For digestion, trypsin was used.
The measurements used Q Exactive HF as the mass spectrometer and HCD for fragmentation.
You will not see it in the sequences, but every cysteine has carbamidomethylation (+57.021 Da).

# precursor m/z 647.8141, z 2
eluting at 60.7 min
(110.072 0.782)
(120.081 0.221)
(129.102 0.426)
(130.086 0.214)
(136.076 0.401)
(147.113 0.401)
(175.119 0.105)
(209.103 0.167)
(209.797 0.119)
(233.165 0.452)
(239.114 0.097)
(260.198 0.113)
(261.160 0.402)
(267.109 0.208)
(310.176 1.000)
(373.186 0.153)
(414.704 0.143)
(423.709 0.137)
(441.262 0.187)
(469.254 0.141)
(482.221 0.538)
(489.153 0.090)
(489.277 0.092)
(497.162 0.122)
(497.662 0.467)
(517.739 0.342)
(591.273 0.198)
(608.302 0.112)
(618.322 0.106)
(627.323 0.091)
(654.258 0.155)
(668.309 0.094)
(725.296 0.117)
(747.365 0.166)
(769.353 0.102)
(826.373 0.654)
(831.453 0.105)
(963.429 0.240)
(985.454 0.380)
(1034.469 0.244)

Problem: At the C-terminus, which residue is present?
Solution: It is lysine (K).

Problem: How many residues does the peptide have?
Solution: Its length is 11 residues.

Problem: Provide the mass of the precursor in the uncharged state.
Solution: Using (m/z − 1.00728) × 2, the mass is 1293.614 Da.

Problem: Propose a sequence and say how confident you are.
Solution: LFAHGTWGDYK
Match probability: 0.99
Other contenders: none in contention

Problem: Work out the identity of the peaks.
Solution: y2 = 310.176, H immonium = 110.072, y7 = 826.373, y4 = 482.221, a2 = 233.165, y1-H2O = 129.102, b2 = 261.160, y1 = 147.113, Y immonium = 136.076, b9 = 985.454, y9++ = 517.739, y9 = 1034.469, y8 = 963.429, F immonium = 120.081, y1-NH3 = 130.086, y10++ = 591.273, a4 = 441.262, AH internal = 209.103, b4 = 469.254, y6 = 769.353, y5 = 668.309, b6 = 627.323

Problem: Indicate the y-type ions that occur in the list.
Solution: y1, y2, y4, y5, y6, y7, y8, y9 and y10.

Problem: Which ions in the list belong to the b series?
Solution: b2, b4, b6 and b9.

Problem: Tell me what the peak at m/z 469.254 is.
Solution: m/z 469.254 is b4: the first 4 residues (LFAH), charge 1+.

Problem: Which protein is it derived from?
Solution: COP9 signalosome complex subunit 7 (CSN7, Q94JU3), residues 68 to 78; the same sequence is also encoded elsewhere (other genes: 3).